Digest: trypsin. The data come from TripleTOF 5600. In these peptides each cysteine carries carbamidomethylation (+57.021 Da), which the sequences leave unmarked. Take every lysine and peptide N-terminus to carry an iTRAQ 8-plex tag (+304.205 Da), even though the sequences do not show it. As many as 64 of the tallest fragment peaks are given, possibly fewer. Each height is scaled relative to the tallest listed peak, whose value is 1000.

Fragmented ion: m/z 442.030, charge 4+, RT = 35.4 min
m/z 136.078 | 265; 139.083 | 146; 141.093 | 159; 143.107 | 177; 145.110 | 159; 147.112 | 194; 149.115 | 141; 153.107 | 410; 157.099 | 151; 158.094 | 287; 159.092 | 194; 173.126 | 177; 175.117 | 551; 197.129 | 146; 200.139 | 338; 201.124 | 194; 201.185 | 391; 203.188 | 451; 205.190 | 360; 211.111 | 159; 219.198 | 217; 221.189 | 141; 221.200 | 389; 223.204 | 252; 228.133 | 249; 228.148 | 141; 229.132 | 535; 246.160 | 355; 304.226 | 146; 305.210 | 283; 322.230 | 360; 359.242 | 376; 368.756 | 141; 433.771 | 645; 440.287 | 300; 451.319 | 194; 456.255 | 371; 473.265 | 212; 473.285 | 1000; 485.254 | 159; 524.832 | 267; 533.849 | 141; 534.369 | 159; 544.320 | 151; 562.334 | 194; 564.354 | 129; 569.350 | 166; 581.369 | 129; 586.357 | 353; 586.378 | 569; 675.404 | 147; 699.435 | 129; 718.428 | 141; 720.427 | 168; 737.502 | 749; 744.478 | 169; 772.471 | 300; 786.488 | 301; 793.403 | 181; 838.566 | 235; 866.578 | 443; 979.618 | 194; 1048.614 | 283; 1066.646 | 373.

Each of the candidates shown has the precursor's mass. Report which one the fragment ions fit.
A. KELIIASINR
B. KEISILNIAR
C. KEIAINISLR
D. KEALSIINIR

Answer: B
Matched b and y fragment ions: 3 for A, 8 for B, 3 for C and 3 for D.

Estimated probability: 99%
Peak identities:
ion	m/z
y(1)-NH3+	158.094
y(1)+	175.117
y(2)-H2O+	228.148
y(2)-NH3+	229.132
y(2)+	246.160
y(3)+	359.242
y(4)-NH3+	456.255
y(4)+	473.285
b(4)-H2O++	524.832
b(4)++	533.849
y(5)-NH3+	569.350
b(5)-H2O++	581.369
y(5)+	586.357
b(1)+	737.502
y(7)+	786.488
a(2)+	838.566